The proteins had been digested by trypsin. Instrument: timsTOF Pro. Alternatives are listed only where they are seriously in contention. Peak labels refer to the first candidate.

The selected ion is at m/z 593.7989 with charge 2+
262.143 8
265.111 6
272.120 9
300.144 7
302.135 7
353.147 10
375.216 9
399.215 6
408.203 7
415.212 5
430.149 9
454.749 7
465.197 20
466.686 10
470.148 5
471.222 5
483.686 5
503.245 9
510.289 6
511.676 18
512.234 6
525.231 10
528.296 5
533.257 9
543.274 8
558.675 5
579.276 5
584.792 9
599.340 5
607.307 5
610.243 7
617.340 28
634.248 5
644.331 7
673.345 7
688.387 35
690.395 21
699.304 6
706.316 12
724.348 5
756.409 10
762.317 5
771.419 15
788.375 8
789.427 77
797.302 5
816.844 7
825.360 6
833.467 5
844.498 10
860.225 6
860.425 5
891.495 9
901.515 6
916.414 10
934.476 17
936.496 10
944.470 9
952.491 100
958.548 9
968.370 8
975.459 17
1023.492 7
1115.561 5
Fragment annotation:
- 262.14: y2
- 617.34: y5
- 688.39: y6
- 789.43: y7
- 952.49: y8
- 1115.56: y9
- 699.30: b6
- 599.34: y5-H2O
- 771.42: y7-H2O
- 934.48: y8-H2O
- 584.79: p-H2O²⁺
- 302.14: internal-TAE
- 465.20: internal-YTAE
Likeliest peptide: AYYTAELLDK
Match confidence: almost certain
Modified residues: none
Formula: C55H83N11O18
Monoisotopic mass: 1185.5918 Da
Precursor error: -7.2 ppm
Precursor neutral mass: 1185.583 Da
Stretches of unproven order: D9-K10